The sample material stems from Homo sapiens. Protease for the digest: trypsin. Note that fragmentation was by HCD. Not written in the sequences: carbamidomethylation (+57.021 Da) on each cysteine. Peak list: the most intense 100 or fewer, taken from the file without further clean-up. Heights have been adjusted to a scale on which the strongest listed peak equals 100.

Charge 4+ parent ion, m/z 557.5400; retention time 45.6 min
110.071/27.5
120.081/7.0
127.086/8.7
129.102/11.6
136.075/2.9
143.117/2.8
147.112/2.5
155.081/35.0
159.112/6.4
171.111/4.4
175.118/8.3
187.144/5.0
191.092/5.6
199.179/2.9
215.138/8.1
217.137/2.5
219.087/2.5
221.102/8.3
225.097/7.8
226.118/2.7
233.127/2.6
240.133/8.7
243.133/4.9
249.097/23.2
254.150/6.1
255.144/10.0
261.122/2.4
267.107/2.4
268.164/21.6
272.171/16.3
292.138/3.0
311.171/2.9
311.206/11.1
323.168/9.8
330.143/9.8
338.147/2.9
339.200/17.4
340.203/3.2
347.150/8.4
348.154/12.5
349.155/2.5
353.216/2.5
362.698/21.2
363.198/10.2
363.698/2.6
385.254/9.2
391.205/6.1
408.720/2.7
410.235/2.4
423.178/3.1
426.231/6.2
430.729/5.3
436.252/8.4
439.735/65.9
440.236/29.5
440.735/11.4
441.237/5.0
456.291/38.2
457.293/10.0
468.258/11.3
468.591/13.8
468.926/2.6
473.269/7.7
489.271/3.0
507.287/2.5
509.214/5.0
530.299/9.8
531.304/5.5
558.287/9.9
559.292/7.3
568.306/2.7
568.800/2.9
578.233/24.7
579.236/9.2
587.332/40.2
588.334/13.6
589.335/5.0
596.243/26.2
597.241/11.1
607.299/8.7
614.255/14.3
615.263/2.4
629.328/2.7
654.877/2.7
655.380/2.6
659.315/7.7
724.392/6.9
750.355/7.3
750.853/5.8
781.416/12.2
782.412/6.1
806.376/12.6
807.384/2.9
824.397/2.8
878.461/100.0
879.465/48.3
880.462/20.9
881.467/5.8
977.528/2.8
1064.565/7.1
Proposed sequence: [+43.0058]-SHPYSPLPGLASVPGHMALPR
Estimated probability: 99%
Modifications: carbamylation on the N-terminus
Formula: C100H155N29O27S
Bond coverage: 12 of 20
Source protein: Fos-related antigen 2 (FOSL2, P15408)
Position in protein: 79-99
Species: Homo sapiens
Neutral mass: 2226.131 Da
Stretches of unproven order: S1-L7, P8-L10
Labelled peaks: immonium H at 110.071; internal PG-CO at 127.086; immonium Y at 136.075; internal GL-CO at 143.117; internal PG at 155.081; internal GL at 171.111; y1 at 175.118; internal PY-CO at 233.127; internal VPG at 254.150; y2-NH3 at 255.144; internal PY at 261.122; internal LPG at 268.164; y2 at 272.171; internal PGH at 292.138; internal PYS-H2O at 330.143; internal PGLA at 339.200; internal PGLA iso1 at 340.203; b3-H2O at 347.150; internal PYS at 348.154; internal PYS iso1 at 349.155; y6++ at 362.698; y6++ iso1 at 363.198; y6++ iso2 at 363.698; y3 at 385.254; y7++ at 391.205; internal PGHM at 423.178; internal PGLAS at 426.231; y8++ at 439.735; y8++ iso1 at 440.236; y8++ iso2 at 440.735; y8++ iso3 at 441.237; y4 at 456.291; y4 iso1 at 457.293; y14+++ at 468.258; y14+++ iso1 at 468.591; y14+++ iso2 at 468.926; y9++ at 489.271; internal PYSPL at 558.287; internal PYSPL iso1 at 559.292; y11++ at 568.306; y5 at 587.332; y5 iso1 at 588.334; y5 iso2 at 589.335; internal PGHMAL at 607.299; y6 at 724.392; y7 at 781.416; y7 iso1 at 782.412; y8 at 878.461; y8 iso1 at 879.465; y8 iso2 at 880.462; y8 iso3 at 881.467; y9 at 977.528; y10 at 1064.565